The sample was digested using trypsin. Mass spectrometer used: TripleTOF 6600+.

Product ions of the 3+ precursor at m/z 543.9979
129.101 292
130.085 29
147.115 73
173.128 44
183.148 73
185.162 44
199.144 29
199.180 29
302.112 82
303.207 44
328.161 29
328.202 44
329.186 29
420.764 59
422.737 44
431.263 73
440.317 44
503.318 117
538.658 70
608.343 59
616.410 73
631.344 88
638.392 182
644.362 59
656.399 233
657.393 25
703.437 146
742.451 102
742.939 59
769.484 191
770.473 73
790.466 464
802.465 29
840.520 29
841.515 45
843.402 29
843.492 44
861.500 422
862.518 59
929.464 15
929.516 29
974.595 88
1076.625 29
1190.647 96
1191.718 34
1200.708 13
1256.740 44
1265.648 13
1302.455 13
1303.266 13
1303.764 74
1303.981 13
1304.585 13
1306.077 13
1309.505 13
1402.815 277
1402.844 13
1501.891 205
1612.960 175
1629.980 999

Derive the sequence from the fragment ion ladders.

For precursor m/z 543.9979 and charge 3+: neutral mass 1628.972 Da.

Series: y; read from: C-terminus; start: water plus a proton (19.018):
y1 147.115: +128.097 = K
y ion 503.318: +356.203 = a stretch that the mass alone does not identify
y ion 616.410: +113.092 = L/I
y ion 703.437: +87.027 = S
y ion 790.466: +87.029 = S
y ion 861.500: +71.034 = A
y ion 974.595: +113.095 = L/I
y ion 1303.764: +329.169 = a stretch that the mass alone does not identify
y ion 1402.815: +99.051 = V
y ion 1501.891: +99.076 = V
Step from the final y ion to the whole peptide (MH+): 128.09 = K

b ions: N-terminus first, starting mass one proton (1.007):
b ion 440.317: +439.310 = a stretch that the mass alone does not identify
b ion 656.399: +216.082 = a gap (could be D + T, or E + S, in either order)
b ion 769.484: +113.085 = L/I
b ion 840.520: +71.036 = A

Between the cleavages of b 440.317 and y 1303.764, by the precursor mass: 113.09 = L/I

Together the steps give KVVL[gap 216.082]LASSL[gap 356.203]K, with each open stretch written as its mass. L = Leu or Ile.

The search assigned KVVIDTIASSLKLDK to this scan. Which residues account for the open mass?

The gap of 216.082 is DT, calculated 216.075.
The gap of 356.203 is KLD, calculated 356.206.
Peptide mass: 1628.971 Da (calculated).

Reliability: very strong
Fragment ions:
y1-H2O 129.101
y1-NH3 130.085
y1 147.115
int. VV 199.144
b8^2 420.764
y8-NH3^2 422.737
y8^2 431.263
b4 440.317
y4 503.318
y5 616.410
b6-H2O 638.392
b6 656.399
y6 703.437
b14^2 742.451
y14-NH3^2 742.939
b7 769.484
y7 790.466
b8 840.520
y8-H2O 843.492
y8 861.500
y9 974.595
y11 1190.647
y12 1303.764
y13 1402.815
y14 1501.891
prec 1629.980